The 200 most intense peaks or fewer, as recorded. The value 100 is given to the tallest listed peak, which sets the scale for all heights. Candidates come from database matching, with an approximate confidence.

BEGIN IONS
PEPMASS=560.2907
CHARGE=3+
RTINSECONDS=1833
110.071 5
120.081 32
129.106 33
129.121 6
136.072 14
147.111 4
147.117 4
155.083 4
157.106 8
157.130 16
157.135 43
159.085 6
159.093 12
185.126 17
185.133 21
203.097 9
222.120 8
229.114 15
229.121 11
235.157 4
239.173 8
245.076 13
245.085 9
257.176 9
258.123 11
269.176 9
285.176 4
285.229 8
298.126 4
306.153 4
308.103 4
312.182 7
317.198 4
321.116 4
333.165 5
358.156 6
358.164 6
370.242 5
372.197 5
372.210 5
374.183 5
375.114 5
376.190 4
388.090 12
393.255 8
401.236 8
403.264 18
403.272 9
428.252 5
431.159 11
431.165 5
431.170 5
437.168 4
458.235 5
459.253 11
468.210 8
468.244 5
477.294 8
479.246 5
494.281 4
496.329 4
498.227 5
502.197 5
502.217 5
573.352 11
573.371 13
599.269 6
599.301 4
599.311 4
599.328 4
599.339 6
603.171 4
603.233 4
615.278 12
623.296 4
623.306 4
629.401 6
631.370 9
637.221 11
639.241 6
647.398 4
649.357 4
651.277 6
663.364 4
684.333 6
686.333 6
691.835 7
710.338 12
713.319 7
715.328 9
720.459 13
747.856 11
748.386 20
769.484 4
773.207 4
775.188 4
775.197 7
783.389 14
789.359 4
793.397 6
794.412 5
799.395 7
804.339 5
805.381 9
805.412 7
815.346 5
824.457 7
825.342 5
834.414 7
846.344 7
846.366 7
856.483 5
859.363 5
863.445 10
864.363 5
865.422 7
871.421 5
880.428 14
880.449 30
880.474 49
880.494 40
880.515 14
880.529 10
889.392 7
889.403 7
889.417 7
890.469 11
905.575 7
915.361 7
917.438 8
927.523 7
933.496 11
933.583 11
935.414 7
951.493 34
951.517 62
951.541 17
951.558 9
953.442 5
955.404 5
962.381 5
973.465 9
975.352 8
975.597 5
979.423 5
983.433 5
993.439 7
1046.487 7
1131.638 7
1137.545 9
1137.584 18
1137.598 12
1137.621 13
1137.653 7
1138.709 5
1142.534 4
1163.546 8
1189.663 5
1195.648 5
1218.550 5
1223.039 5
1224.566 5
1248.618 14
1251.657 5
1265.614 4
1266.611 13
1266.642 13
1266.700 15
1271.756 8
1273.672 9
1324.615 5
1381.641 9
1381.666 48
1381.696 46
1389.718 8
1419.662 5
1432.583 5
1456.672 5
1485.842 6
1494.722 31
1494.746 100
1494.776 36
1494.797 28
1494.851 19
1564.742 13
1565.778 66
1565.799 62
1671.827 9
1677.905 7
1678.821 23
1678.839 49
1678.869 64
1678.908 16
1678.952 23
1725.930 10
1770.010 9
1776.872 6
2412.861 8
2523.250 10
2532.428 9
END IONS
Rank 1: IALDEWAGCFGIKQK - very high
Modifications: none | Molecular formula: C77H119N19O21S | Precursor mass error: -2.7 ppm | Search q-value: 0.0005 | Protein: SPARC (SPARC, P09486) | Position in protein: 281-295 | Organism: Homo sapiens | Neutral mass: 1677.850 Da | Residues whose order the peaks leave open: G8-C9, K13-Q14
Annotation:
- immonium F, 120.081
- y1, 147.111
- a2, 157.135
- immonium W, 159.093
- b2, 185.126
- internal GCF, 308.103
- internal LDE, 358.164
- internal IKQ, 370.242
- y3, 403.264
- internal DEW, 431.159
- internal DEWA, 502.197
- y5, 573.371
- b6-H2O, 710.338
- y6, 720.459
- y13^2+, 747.856
- y14^2+, 783.389
- b7, 799.395
- y8-NH3, 863.445
- y8, 880.474
- y9, 951.517
- y10, 1137.584
- b11, 1163.546
- y11-H2O, 1248.618
- y11, 1266.642
- y12, 1381.666
- y13, 1494.746
- y14, 1565.778
- p, 1678.869

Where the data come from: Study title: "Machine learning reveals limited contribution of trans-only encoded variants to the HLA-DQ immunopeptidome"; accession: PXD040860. Origin (species): Homo sapiens. Conditions of this sample: run type: fraction series; strain: IHW09090; material: HLA-homozygous B lymphoblastoid cells; medium: RPMI with 15% fetal bovine serum and sodium pyruvate; extract: HLA-DQ-bound peptides (SPVL3 antibody affinity eluate); fraction: RP-HPLC fraction 25. Take into account that no protease digestion was applied to these peptides. Acquisition was done on TripleTOF 5600.